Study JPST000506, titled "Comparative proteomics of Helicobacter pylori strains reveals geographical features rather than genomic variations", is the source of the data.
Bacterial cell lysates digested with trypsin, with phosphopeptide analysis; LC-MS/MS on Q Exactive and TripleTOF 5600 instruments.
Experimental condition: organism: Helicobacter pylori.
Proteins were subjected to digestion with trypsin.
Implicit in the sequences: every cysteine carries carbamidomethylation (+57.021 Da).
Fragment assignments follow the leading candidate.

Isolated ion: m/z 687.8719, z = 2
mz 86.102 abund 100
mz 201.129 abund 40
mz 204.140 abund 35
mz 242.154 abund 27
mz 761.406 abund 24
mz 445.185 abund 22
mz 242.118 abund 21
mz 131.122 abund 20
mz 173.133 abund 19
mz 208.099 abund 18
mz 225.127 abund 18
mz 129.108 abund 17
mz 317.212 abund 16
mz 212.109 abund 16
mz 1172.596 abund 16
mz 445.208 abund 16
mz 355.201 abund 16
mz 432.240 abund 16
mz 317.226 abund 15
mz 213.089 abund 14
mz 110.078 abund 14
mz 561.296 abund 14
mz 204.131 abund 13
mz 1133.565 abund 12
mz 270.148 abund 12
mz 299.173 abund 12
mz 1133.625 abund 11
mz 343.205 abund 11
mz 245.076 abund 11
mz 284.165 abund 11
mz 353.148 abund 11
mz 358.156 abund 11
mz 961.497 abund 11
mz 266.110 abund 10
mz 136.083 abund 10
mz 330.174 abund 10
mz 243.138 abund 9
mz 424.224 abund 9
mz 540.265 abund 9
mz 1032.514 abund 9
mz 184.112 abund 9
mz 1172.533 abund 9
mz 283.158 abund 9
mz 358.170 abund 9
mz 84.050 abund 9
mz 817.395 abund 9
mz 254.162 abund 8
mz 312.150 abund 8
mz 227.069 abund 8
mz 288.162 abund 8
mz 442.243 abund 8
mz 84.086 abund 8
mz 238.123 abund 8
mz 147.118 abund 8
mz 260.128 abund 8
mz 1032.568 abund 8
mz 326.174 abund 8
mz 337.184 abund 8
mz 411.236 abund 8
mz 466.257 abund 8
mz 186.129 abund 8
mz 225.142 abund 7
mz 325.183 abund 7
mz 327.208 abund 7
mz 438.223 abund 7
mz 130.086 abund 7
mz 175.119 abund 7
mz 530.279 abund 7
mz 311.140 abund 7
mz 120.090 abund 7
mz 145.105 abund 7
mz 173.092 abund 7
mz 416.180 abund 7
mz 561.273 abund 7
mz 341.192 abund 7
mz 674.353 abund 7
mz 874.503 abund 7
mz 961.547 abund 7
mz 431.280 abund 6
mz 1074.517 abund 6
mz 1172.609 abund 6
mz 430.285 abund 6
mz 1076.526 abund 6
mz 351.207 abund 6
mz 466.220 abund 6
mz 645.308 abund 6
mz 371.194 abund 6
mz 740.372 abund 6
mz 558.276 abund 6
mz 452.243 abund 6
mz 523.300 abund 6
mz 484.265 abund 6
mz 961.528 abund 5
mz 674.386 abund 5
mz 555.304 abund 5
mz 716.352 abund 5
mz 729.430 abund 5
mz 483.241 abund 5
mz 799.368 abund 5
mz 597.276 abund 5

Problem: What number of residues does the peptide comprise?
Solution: It has 13 residues.

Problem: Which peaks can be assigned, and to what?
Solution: y1-17 at 130.09 | y1 at 147.12 | y2-18 at 186.13 | y2 at 204.13 | b2-17 at 225.13 | b2 at 242.15 | y3 at 317.21 | b3-18 at 325.18 | b3-17 at 326.17 | b3 at 343.21 | y4 at 432.24 | b5-17 at 484.27 | y5 at 561.30 | y6 at 674.39 | y7 at 761.41 | y8 at 874.50 | y9 at 961.53 | y10 at 1032.57 | y11 at 1133.63

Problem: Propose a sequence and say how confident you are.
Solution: {"IQTASLSLEDIGK": "99%"}

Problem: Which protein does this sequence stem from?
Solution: CusA/CzcA family heavy metal efflux RND transporter (C2842_04975, A0AAN1MWU2, Helicobacter pylori), residues 231 to 243; it is shared, with other genes numbering 37.

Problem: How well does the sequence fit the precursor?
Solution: By calculation the m/z is 687.8774, which means an error of -8.0 ppm.

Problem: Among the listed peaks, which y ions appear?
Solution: y1, y2, y3, y4, y5, y6, y7, y8, y9, y10 and y11.

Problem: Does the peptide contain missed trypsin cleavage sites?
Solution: None present.